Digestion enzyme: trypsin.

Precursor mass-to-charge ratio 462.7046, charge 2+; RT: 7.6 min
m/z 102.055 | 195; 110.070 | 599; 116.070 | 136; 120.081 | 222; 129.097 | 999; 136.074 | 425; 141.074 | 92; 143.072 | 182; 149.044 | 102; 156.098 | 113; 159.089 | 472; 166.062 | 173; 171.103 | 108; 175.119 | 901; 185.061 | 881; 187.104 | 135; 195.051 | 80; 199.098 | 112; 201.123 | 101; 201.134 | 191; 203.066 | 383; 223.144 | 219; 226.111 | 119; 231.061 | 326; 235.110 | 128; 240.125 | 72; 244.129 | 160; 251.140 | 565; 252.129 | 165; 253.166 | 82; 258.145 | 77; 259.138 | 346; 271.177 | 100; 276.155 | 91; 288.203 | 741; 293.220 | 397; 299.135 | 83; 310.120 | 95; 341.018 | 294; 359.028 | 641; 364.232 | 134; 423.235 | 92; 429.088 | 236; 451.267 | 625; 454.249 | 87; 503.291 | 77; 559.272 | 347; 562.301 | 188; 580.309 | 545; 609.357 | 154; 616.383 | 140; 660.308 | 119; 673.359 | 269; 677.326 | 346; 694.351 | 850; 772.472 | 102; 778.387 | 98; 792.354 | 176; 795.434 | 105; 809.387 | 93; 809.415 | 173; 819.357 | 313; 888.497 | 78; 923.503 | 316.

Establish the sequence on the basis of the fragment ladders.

The precursor has m/z 462.7046 and charge 2+, which gives a neutral mass of 923.395 Da.

Beginning at water plus a proton (19.018), read the y ions from the C-terminus:
y1 175.119: +156.101 = R
y2 288.203: +113.084 = L/I
y3 451.267: +163.064 = Y
y4 580.309: +129.042 = E
y5 694.351: +114.042 = N
y6 809.387: +115.036 = D
Taking the last y ion from MH+ leaves 115.01 = D

We match the spectrum to DDNEYLR, calculated mass 923.398 Da. The steps do not tell L from I, so the letters chosen there are not shown by the ladders.

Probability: 99%
Fragment matches: 102.06 [immonium E]; 136.07 [immonium Y]; 175.12 [y1]; 203.07 [a2]; 231.06 [b2]; 271.18 [y2-NH3]; 288.20 [y2]; 451.27 [y3]; 562.30 [y4-H2O]; 580.31 [y4]; 677.33 [y5-NH3]; 694.35 [y5]; 792.35 [y6-NH3]; 809.39 [y6]